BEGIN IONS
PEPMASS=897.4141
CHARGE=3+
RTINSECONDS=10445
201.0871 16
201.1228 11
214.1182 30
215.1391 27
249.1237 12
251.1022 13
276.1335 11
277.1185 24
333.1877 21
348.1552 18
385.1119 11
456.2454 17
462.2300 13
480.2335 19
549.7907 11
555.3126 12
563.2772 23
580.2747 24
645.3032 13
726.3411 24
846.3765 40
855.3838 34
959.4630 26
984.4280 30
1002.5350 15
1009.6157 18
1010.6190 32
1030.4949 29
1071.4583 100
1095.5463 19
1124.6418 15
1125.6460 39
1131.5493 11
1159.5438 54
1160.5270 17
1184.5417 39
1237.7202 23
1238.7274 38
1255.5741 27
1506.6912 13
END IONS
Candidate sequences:
1. AM[+15.9949]NRDELLAEFEAISEEYTETGR | very strong, 99%
Precursor mass error: +1.0 ppm | Intensity explained: 65% | Backbone bonds with an ion: 13 of 22 | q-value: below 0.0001 | Species: Chlorobaculum tepidum
Labelled peaks: internal AE at 201.0871, internal IS at 201.1228, internal EF-28 at 249.1237, internal EF at 277.1185, y3 at 333.1877, internal AEF at 348.1552, y4 at 462.2300, b8^2 at 480.2335, y5 at 563.2772, b10^2 at 580.2747, y6 at 726.3411, b7 at 846.3765, y7 at 855.3838, b8 at 959.4630, y8 at 984.4280, b9 at 1030.4949, y9 at 1071.4583, b10-64 at 1095.5463, a10 at 1131.5493, b10 at 1159.5438, y10 at 1184.5417, y11 at 1255.5741, b13 at 1506.6912
Another precursor seems to contribute: EIVNVLDIPIQVGGGIR (2+, m/z 896.52): b4 at 456.2454, b5 at 555.3126, y10 at 1009.6157, y11 at 1124.6418, y12 at 1237.7202

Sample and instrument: The sample originates from Chlorobaculum tepidum TLS. Conditions of this sample: material: whole cell lysate; time: 40 hours post incubation. Proteins were digested with trypsin. Spectra were acquired by HCD fragmentation.